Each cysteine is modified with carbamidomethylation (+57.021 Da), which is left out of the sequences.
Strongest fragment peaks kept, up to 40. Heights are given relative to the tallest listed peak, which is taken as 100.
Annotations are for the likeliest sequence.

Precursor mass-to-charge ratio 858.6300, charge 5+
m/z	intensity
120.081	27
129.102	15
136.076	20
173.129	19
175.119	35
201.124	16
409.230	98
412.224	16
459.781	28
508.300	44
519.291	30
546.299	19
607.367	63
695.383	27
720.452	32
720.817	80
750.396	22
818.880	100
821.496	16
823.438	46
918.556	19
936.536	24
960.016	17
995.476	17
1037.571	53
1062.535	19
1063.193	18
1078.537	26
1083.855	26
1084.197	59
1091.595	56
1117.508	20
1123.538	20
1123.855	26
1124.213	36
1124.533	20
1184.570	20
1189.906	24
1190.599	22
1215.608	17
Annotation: 175.119 y1+, 409.230 y3+, 508.300 y4+, 607.367 y5+, 720.452 y6+, 821.496 y7+, 918.556 y8+, 459.781 y8++, 960.016 y17++, 1083.855 y29+++, 1124.533 b31+++, 120.081 F immonium, 1084.197 y29+++ 13C
Shortlist: {"QSVGRGLQLTPGIGGM(ox)QQHFFDDEDRTVPSTPTLVVPHR": "60%"}
Precursor neutral mass: 4288.114 Da

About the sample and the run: Origin (species): Homo sapiens. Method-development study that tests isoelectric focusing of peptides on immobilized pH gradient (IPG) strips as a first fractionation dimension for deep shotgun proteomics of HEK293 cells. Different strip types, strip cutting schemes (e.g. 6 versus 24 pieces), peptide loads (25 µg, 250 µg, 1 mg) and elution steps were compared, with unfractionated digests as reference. Recorded for this sample: run type: fraction series; strain: HEK293; material: cells; dose: 250 µg peptide; fraction: 06. The peptides result from digestion with trypsin. Fragmentation type: HCD.